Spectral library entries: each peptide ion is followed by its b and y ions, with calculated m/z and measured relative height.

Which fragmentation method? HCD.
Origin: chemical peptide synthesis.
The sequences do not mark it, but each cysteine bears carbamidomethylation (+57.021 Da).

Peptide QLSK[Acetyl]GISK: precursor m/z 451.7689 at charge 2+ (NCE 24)
147.1128 = 20 (y1), 234.1448 = 65 (y2), 242.1499 = 14 (b2), 287.6816 = 4 (y5²⁺), 329.1819 = 6 (b3)
331.1976 = 48 (y6²⁺), 347.2289 = 7 (y3), 387.7396 = 4 (y7²⁺), 404.2504 = 86 (y4), 574.3559 = 24 (y5)
661.3879 = 100 (y6), 756.4250 = 2 (b7), 774.4720 = 10 (y7)

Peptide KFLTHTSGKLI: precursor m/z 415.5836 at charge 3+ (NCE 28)
132.1019 = 100 (y1), 187.1441 = 2 (y3²⁺), 245.1860 = 55 (y2), 276.1707 = 8 (b2), 309.6947 = 8 (y6²⁺)
314.1843 = 22 (b5²⁺), 364.7081 = 10 (b6²⁺), 373.2809 = 8 (y3), 378.2242 = 35 (y7²⁺), 389.2547 = 10 (b3)
428.7480 = 35 (y8²⁺), 430.3024 = 18 (y4), 436.7349 = 22 (b8²⁺), 485.2900 = 45 (y9²⁺), 490.3024 = 16 (b4)
500.7823 = 59 (b9²⁺), 517.3344 = 39 (y5), 557.3244 = 45 (b10²⁺), 558.8242 = 86 (y10²⁺), 618.3821 = 43 (y6)
627.3613 = 18 (b5), 728.4090 = 4 (b6), 755.4410 = 14 (y7), 815.4410 = 2 (b7), 856.4887 = 20 (y8)
872.4625 = 43 (b8), 1000.5574 = 4 (b9)

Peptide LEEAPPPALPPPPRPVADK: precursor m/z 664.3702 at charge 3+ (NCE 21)
243.1339 = 26 (b2), 372.1765 = 13 (b3), 443.2137 = 29 (b4), 537.3087 = 15 (y10²⁺), 540.2664 = 3 (b5)
677.8957 = 3 (y13²⁺), 726.4221 = 14 (y14²⁺), 774.9485 = 100 (y15²⁺), 810.4670 = 10 (y16²⁺), 874.9883 = 14 (y17²⁺)
918.4931 = 3 (b9), 1073.6102 = 3 (y10)

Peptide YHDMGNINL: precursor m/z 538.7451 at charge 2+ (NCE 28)
132.1019 = 13 (y1), 246.1448 = 30 (y2), 301.1295 = 9 (b2), 359.6343 = 4 (b6²⁺), 416.1565 = 10 (b3)
547.1970 = 6 (b4), 604.2184 = 7 (b5), 718.2614 = 100 (b6), 831.3454 = 53 (b7), 945.3883 = 19 (b8)

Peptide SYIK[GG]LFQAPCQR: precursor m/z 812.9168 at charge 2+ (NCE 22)
175.1190 = 7 (y1), 251.1026 = 10 (b2), 303.1775 = 2 (y2), 364.1867 = 6 (b3), 463.2082 = 3 (y3)
560.2609 = 100 (y4), 606.3246 = 28 (b4), 631.2980 = 83 (y5), 687.8691 = 47 (y10²⁺), 719.4086 = 35 (b5)
759.3566 = 44 (y6), 769.4008 = 3 (y11²⁺), 866.4771 = 23 (b6), 906.4250 = 72 (y7), 994.5356 = 44 (b7)
1019.5091 = 55 (y8), 1065.5728 = 68 (b8), 1261.6470 = 13 (y9), 1450.7147 = 5 (b11)

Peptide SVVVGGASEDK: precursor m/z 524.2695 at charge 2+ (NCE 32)
147.1128 = 2 (y1), 187.1077 = 65 (b2), 262.1397 = 10 (y2), 286.1761 = 41 (b3), 381.6851 = 2 (y8²⁺)
385.2445 = 2 (b4), 391.1823 = 4 (y3), 478.2144 = 10 (y4), 549.2515 = 4 (y5), 606.2729 = 14 (y6)
663.2944 = 100 (y7), 762.3629 = 63 (y8), 861.4312 = 47 (y9)

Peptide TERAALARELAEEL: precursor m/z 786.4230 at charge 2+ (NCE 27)
132.1019 = 6 (y1), 231.0975 = 6 (b2), 261.1445 = 6 (y2), 387.1987 = 23 (b3), 390.1871 = 3 (y3)
435.2512 = 8 (b8²⁺), 458.2358 = 5 (b4), 461.2242 = 2 (y4), 499.7725 = 18 (b9²⁺), 556.3146 = 10 (b10²⁺)
591.8331 = 8 (b11²⁺), 642.3569 = 11 (b6), 656.3544 = 68 (b12²⁺), 671.3779 = 81 (y12²⁺), 703.3509 = 3 (y6)
713.3940 = 5 (b7), 720.8757 = 100 (b13²⁺), 859.4520 = 3 (y7), 930.4891 = 6 (y8), 1043.5731 = 6 (y9)
1114.6102 = 8 (y10), 1185.6473 = 19 (y11)